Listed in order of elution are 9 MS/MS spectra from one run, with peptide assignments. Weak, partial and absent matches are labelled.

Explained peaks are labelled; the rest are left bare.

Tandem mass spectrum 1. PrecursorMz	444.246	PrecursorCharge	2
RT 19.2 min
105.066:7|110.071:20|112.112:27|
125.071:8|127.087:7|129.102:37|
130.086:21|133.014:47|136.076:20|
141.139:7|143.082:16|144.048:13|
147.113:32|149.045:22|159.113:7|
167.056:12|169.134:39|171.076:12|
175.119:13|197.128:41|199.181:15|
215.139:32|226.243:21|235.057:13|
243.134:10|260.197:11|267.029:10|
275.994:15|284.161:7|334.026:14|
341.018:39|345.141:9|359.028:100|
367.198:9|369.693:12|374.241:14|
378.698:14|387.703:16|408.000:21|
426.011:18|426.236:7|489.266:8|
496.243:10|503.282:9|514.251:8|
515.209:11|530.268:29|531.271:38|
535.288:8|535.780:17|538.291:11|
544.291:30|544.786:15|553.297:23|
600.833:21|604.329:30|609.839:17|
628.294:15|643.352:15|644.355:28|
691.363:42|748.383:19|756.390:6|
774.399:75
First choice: unknown
Observed mass: 886.477 Da

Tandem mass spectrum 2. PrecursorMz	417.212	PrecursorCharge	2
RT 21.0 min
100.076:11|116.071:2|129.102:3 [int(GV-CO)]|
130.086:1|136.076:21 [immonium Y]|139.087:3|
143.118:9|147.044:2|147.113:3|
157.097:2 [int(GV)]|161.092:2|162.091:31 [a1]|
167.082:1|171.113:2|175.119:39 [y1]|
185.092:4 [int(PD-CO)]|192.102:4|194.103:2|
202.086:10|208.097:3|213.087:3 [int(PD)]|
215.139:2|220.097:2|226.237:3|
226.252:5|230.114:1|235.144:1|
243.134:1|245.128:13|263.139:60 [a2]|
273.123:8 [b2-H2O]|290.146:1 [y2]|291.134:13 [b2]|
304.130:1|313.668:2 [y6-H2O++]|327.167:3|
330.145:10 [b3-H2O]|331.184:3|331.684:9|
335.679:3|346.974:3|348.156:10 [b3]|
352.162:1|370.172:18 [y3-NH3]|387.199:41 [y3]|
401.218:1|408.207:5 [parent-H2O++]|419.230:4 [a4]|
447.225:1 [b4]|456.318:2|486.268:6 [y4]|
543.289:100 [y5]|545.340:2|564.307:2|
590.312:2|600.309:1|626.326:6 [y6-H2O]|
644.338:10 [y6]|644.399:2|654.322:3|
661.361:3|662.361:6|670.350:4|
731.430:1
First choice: [Delta:H(2)C(2)]-YTGVPDR
Chance of being right: 0.85
Backbone bonds with an ion: 6 of 6
Observed mass: 832.409 Da

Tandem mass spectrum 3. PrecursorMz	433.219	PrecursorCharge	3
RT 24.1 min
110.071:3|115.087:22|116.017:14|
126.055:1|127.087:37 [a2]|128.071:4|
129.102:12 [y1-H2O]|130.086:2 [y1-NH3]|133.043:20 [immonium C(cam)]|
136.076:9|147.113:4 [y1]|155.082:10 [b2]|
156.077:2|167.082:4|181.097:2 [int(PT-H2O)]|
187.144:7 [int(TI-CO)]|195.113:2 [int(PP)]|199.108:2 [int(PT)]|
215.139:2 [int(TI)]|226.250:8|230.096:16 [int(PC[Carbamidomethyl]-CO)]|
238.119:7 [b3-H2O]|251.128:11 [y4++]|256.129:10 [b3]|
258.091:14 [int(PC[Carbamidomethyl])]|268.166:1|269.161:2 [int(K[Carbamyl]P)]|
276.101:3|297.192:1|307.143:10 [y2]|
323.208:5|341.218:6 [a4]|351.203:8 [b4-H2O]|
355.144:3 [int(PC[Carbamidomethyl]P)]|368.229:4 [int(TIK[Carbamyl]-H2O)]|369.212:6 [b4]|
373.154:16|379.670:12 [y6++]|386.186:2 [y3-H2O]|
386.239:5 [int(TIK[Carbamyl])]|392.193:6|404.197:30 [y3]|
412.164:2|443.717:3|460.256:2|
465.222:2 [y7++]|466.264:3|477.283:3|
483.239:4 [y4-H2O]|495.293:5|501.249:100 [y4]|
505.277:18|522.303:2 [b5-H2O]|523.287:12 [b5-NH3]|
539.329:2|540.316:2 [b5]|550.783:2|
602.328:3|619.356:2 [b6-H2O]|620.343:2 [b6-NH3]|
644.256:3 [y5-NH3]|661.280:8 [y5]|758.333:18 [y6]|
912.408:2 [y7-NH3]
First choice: GPTIK[Carbamyl]PC[Carbamidomethyl]PPC[Carbamidomethyl]K
Chance of being right: 0.90
Backbone bonds with an ion: 9 of 10
Observed mass: 1296.635 Da

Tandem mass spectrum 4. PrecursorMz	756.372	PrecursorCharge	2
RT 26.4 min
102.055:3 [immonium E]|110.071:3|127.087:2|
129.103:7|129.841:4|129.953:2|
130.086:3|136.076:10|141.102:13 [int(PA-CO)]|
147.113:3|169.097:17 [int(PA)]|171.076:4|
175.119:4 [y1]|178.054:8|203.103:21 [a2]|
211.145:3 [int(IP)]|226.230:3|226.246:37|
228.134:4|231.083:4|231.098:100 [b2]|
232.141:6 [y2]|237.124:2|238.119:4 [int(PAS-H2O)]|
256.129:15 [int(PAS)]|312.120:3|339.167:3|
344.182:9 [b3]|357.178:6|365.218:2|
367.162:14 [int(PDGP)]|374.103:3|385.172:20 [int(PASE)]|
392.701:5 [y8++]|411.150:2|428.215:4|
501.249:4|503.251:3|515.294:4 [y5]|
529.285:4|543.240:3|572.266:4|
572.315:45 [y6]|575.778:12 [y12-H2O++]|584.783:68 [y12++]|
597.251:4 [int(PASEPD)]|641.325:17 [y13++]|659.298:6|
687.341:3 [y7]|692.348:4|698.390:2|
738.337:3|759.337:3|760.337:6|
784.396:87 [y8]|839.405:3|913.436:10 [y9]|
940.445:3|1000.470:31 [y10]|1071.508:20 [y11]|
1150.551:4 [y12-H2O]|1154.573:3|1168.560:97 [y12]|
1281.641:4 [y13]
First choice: TEIPASEPDGPSVGR
Chance of being right: 0.99
Backbone bonds with an ion: 11 of 14
Source protein: Microtubule-associated protein tau (MAPT, P10636)
Protein's organism: Homo sapiens
Observed mass: 1510.729 Da
Termini: one end was not made by the enzyme

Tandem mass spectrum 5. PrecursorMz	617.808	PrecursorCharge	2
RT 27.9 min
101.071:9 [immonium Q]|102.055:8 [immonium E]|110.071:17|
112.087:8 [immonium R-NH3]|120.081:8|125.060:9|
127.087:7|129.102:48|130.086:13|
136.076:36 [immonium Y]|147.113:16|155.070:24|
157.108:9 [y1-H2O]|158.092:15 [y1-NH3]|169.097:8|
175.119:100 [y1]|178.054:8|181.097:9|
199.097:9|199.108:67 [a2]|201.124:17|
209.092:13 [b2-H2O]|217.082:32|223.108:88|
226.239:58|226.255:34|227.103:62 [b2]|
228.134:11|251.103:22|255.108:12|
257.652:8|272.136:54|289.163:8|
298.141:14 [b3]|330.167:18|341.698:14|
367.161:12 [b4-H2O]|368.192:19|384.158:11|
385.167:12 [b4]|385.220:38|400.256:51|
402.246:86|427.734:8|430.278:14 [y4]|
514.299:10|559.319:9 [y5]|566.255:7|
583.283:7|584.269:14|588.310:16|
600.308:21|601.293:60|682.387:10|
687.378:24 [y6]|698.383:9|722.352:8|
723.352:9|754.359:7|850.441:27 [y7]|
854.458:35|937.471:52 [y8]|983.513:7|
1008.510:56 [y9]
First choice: [Delta:H(2)C(2)]-EAASYQEALAR
Chance of being right: 0.80
Observed mass: 1233.601 Da

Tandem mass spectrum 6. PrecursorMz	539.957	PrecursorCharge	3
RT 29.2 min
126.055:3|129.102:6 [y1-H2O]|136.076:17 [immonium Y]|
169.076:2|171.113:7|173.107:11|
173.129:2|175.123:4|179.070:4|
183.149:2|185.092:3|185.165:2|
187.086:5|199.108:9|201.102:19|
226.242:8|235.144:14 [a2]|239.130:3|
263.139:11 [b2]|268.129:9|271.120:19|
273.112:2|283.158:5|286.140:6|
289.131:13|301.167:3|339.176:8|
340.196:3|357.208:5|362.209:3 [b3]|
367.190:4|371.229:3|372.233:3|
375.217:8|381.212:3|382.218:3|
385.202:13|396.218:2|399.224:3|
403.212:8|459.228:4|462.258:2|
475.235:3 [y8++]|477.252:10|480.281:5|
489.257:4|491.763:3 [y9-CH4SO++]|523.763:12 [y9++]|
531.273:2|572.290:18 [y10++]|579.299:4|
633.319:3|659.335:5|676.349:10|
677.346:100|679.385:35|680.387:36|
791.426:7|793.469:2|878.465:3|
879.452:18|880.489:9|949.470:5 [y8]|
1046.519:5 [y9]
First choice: VYVLPPPAEEM[Oxidation]TKK
Chance of being right: 0.60
Alternative assignments: VYVLPPP[Oxidation]AEEMTKK - 0.10
Positional isomers that this scan does not fully resolve.
Observed mass: 1616.849 Da

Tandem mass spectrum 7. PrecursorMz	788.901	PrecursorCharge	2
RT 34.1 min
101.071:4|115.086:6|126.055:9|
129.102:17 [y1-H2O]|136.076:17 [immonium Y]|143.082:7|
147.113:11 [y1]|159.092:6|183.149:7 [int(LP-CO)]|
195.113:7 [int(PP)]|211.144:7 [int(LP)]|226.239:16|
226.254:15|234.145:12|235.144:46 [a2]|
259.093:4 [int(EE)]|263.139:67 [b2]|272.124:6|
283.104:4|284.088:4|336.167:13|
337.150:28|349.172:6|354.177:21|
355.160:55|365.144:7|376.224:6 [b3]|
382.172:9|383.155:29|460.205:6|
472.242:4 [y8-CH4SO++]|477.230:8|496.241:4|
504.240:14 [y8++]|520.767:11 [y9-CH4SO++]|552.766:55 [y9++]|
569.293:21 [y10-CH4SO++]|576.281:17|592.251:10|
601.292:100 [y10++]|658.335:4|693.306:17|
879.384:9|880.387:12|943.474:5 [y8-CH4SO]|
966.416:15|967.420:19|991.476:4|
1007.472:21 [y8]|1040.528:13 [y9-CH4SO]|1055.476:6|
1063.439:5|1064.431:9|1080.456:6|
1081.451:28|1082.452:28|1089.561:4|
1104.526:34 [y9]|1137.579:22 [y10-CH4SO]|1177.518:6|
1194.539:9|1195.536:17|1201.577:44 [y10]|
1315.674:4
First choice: YVLPPPEEEM[Oxidation]TKK
Chance of being right: 0.60
Alternative assignments: YVLPPP[Oxidation]EEEMTKK - 0.05; YVLPP[Oxidation]PEEEMTKK - 0.05
Positional isomers that this scan does not fully resolve.
Observed mass: 1575.787 Da

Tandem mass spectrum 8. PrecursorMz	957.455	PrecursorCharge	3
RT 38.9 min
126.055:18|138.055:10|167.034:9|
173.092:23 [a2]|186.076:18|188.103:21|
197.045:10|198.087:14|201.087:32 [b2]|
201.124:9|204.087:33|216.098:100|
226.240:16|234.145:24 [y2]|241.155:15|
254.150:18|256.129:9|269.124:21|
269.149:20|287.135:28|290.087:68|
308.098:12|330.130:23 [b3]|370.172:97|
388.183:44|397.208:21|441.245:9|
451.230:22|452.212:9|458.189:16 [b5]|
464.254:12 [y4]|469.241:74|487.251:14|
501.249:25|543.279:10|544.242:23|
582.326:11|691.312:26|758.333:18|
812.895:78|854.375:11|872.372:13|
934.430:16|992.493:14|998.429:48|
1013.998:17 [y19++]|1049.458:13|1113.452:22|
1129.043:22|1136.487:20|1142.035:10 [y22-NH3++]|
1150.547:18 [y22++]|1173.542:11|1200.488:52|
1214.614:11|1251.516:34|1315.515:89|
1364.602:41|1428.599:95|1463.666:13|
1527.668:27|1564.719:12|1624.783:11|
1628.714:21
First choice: AEEAGIGDTPSLEDEAAGHVTQAR[Deamidated]MVSK
Chance of being right: 0.65
Alternative assignments: AEEAGIGDTPSLEDEAAGHVTQ[Deamidated]ARMVSK - 0.20
Positional isomers that this scan does not fully resolve.
Observed mass: 2869.343 Da

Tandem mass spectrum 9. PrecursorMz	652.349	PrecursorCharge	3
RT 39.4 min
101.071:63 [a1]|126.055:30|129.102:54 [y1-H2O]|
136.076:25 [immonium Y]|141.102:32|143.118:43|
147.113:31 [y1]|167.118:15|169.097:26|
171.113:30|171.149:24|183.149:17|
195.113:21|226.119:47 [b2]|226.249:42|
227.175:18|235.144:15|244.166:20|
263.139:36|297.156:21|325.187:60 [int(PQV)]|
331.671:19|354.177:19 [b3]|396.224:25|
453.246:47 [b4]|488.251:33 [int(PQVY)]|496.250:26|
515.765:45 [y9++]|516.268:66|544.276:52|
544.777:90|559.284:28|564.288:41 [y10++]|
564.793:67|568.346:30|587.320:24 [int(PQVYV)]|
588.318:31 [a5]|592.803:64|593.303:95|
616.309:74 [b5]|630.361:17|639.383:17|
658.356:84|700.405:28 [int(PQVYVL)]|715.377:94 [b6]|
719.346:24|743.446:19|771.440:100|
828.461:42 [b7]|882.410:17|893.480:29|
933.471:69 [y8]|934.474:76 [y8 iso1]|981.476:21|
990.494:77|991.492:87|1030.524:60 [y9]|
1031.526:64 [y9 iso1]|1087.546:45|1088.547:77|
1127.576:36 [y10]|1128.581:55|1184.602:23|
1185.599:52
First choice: [Carbamidomethyl]-APQVYVLPPPAEEMTKK
Chance of being right: 0.55
Alternative assignments: APQVYVLPPPAEEM[Carbamidomethyl]TKK - 0.10
Positional isomers that this scan does not fully resolve.
Observed mass: 1954.025 Da

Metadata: Species sampled: Homo sapiens. Sample conditions: material: spinal cord. Enzyme used for proteolysis: trypsin. Acquired on Orbitrap Exploris 480 with HCD.